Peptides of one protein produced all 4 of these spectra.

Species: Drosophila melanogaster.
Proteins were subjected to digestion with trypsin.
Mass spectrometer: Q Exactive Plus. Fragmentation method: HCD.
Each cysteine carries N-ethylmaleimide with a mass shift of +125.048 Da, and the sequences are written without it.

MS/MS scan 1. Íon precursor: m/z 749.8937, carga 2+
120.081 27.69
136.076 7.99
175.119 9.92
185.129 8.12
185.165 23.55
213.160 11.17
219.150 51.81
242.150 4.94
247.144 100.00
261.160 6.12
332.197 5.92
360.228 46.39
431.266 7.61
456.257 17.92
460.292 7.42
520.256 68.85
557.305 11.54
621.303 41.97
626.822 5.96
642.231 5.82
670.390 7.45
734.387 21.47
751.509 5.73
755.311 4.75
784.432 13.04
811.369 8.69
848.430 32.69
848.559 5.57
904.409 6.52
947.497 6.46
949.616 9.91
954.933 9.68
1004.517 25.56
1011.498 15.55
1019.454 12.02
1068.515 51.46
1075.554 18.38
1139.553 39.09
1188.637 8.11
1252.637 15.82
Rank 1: VFLAGYNLTPTM[Oxidation]R [99%]
Matched peaks:
ion	m/z
y1	175.119
y4	520.256
y5	621.303
y6	734.387
y7	848.430
y8	1011.498
y9	1068.515
y10	1139.553
y11	1252.637
y11^2	626.822
b2	247.144
b3	360.228
b4	431.266
y4-64	456.257
y5-64	557.305
y6-64	670.390
y7-64	784.432
y8-64	947.497
y9-64	1004.517
y10-64	1075.554
y11-64	1188.637
a2	219.150
internal-LA	185.129
internal-LAG	242.150
internal-FL	261.160
internal-FLA	332.197
immonium F	120.081
immonium Y	136.076

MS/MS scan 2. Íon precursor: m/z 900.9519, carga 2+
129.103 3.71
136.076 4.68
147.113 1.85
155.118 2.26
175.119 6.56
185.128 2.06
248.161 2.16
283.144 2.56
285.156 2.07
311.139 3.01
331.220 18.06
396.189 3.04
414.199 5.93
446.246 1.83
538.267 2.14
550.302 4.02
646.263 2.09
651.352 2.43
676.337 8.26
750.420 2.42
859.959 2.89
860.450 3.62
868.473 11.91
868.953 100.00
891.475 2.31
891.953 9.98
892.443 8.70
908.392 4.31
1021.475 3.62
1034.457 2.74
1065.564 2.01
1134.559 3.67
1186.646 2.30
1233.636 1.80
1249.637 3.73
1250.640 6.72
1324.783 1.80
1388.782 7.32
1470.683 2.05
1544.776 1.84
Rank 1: YFLNLVLM[Oxidation]DTEDRR [99%]
Matched peaks:
ion	m/z
y1	175.119
y2	331.220
y3	446.246
y5	676.337
b2	311.139
b4	538.267
b5	651.352
b6	750.420
b12	1470.683
y8-17	1034.457
a2	283.144
p-64^2	868.953
p-18^2	891.953
p-17^2	892.443
immonium Y	136.076

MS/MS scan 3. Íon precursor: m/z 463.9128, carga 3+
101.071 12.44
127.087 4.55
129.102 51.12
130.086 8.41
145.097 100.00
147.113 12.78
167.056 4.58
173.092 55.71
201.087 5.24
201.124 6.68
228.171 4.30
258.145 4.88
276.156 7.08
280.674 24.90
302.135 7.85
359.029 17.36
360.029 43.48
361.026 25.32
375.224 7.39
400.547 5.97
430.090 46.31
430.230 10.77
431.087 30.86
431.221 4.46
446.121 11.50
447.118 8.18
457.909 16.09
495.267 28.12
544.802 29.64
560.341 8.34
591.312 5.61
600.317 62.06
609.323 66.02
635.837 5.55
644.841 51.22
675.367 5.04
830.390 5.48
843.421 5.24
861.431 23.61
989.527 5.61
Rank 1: TAEVKGEDGKVEK [99%]
Matched peaks:
ion	m/z
y1	147.113
y2	276.156
y3	375.224
y5	560.341
y5^2	280.674
y6	675.367
y8	861.431
y8^2	431.221
y9	989.527
y9^2	495.267
y10^2	544.802
y11^2	609.323
y12^2	644.841
y12^3	430.230
b2	173.092
b3	302.135
b8	830.390
y1-18	129.102
y1-17	130.086
y2-18	258.145
y8-18	843.421
y11-18^2	600.317
y12-18^2	635.837
a2	145.097
p-18^3	457.909
internal-AE	201.087
internal-VK	228.171

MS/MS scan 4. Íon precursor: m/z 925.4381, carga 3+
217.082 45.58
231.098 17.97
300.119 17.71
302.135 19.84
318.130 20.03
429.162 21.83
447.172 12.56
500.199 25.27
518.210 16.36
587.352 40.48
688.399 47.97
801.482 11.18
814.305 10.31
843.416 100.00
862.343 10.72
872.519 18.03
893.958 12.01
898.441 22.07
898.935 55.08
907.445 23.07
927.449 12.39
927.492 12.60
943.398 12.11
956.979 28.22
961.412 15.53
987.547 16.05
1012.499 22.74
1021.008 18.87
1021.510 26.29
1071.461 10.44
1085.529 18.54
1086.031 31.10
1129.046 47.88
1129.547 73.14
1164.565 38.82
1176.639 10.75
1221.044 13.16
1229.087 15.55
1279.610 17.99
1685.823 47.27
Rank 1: SETEASEQVQPEDEDLDAITPNTKK [99%]
Matched peaks:
ion	m/z
y5	587.352
y6	688.399
y7	801.482
y8	872.519
y9	987.547
y15	1685.823
y15^2	843.416
y16^2	907.445
y17^2	956.979
y18^2	1021.008
y19^2	1085.529
y20^2	1129.046
y21^2	1164.565
y22^2	1229.087
y23^2	1279.610
b2	217.082
b3	318.130
b4	447.172
b5	518.210
b8	862.343
b9	961.412
y16-18^2	898.441
y16-17^2	898.935
y18-17^2	1012.499
b3-18	300.119
b4-18	429.162
b5-18	500.199
b9-18	943.398
b10-18	1071.461
internal-ET	231.098
internal-TEA	302.135
y18^2+i	1021.510
y19^2+i	1086.031
y20^2+i	1129.547

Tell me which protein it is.
Vacuolar protein sorting-associated protein 26 (Vps26, Q9W552).

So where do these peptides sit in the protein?
TAEVKGEDGKVEK (23-35), VFLAGYNLTPTMR (247-259), YFLNLVLMDTEDRR (269-282), SETEASEQVQPEDEDLDAITPNTKK (445-469).

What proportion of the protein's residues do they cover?
Sequence coverage: 65/478 residues, 14%.